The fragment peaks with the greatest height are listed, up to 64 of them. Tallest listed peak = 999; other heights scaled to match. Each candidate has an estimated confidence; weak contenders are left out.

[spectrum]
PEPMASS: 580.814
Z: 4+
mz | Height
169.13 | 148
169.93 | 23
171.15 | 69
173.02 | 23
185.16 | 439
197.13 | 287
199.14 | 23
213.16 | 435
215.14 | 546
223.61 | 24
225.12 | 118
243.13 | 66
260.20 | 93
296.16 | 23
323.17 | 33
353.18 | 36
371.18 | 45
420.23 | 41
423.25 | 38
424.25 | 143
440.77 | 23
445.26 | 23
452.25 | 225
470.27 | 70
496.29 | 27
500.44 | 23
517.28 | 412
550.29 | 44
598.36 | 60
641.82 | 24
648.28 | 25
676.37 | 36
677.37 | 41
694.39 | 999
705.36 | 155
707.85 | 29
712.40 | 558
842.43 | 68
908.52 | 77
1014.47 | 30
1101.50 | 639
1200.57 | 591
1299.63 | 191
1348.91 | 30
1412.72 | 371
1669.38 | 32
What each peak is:
- 260.20: y_2 +IK
- 420.23: y_3 +C[Carbamidomethyl]
- 517.28: y_4 +P
- 705.36: y_6 +ST
- 353.18: y_6²⁺
- 842.43: y_7 +H
- 1014.47: y_9 +GD
- 1101.50: y_10 +S
- 1200.57: y_11 +V
- 1299.63: y_12 +V
- 1412.72: y_13 +I
- 243.13: b_2 +EL
- 598.36: b_6
- 712.40: b_7 +N
- 908.52: b_9 +PV
- 225.12: b_2-H2O
- 296.16: b_3-H2O
- 452.25: b_5-H2O
- 694.39: b_7-H2O
- 215.14: a_2
- 169.13: internal-PV-CO
- 171.15: internal-VV-CO
- 185.16: internal-VI-CO
- 197.13: internal-PV
- 199.14: internal-VV
- 213.16: internal-VI
- 371.18: internal-PC[Carbamidomethyl]I
- 424.25: internal-NPVI
Proposed peptides:
1. ELAGVKNPVIVVSGDHSTPC[Carbamidomethyl]IK (0.99)
Modified residues: carbamidomethylation on C20; Molecular formula: C101H170N28O32S; Calculated monoisotopic mass: 2319.2257 Da; Explained intensity: 92%; Protein: 2,3-bisphosphoglycerate-independent phosphoglycerate mutase (apgM, A0A060HI05); Residues: 359-380; Precursor neutral mass: 2319.227 Da

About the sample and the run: Source species: Nitrososphaera viennensis EN76. The sample: strain: EN76; material: cells; treatment: copper limitation (TETA chelator); time: 13 days; extract: TRIzol protein extract. The peptides result from digestion with trypsin. The mass spectrometer used for acquisition was Q Exactive Plus. Charge deconvolution was applied to those fragments whose charge was readable.